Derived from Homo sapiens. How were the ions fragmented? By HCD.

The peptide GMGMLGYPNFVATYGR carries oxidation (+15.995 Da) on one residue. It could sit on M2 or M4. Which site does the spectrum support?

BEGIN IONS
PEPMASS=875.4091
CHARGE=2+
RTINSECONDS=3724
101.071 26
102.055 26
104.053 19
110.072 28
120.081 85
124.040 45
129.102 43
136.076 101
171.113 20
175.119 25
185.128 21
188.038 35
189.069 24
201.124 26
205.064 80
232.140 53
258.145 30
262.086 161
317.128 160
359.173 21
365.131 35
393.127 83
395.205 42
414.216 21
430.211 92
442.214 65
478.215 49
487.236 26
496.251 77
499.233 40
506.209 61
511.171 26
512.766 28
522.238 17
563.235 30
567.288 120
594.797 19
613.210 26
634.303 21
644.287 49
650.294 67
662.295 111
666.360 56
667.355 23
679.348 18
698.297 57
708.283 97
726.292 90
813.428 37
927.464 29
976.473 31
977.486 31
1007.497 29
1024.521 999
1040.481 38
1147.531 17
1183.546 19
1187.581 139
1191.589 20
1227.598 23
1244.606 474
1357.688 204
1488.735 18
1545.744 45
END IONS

It is M2, and not M4, that fits b2 at 205.064, b3 at 262.086 and y14 at 1545.744. M2 bears the modification, and the peptide is GM[+15.9949]GMLGYPNFVATYGR.

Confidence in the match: 99%
Peak labels: y1 +R 175.119; y2 +G 232.140; y3 +Y 395.205; y4 +T 496.251; y5 +A 567.288; y6 +V 666.360; y7 +F 813.428; y8 +N 927.464; y9 +P 1024.521; y9++ 512.766; y10 +Y 1187.581; y11 +G 1244.606; y12 +L 1357.688; y12++ 679.348; y13 +M 1488.735; y14 +G 1545.744; b2 +GM[+15.9949] 205.064; b3 +G 262.086; b4 +M 393.127; b5 +L 506.209; b6 +G 563.235; b7 +Y 726.292; b11 1183.546; y9-NH3 1007.497; y11-NH3 1227.598; b5-CH4SO 442.214; b6-CH4SO 499.233; b7-CH4SO 662.295; b7-H2O 708.283; a4 365.131; a5 478.215; a7 698.297; internal LG 171.113; internal GM 189.069; internal PNF 359.173; internal YPNF 522.238; imm(M) 104.053; imm(F) 120.081; imm(Y) 136.076